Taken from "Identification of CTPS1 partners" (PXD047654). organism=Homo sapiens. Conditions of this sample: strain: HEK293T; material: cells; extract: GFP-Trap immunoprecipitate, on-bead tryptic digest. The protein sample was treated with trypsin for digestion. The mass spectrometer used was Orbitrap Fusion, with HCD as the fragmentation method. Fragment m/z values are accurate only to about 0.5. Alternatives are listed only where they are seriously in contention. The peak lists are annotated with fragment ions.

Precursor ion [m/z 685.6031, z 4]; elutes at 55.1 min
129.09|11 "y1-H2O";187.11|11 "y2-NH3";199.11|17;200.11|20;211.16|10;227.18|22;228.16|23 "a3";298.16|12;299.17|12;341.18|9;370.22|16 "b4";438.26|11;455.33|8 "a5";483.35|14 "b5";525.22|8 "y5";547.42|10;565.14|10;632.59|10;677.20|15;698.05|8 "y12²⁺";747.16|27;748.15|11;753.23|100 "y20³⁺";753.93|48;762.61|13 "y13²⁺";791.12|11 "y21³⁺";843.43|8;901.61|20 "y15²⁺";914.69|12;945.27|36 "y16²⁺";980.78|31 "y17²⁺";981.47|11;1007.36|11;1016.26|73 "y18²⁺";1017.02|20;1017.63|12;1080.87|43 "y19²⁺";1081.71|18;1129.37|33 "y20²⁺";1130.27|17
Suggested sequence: AALNLPEAASYDEVRGKWQDAHLGK
Probability correct: 0.99
Competing matches: none in contention
Mods: none; Elemental formula: C121H187N35O38; Explained intensity: 57%; Cleavages seen: 10 of 24; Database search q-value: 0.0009; Measured neutral mass: 2738.383 Da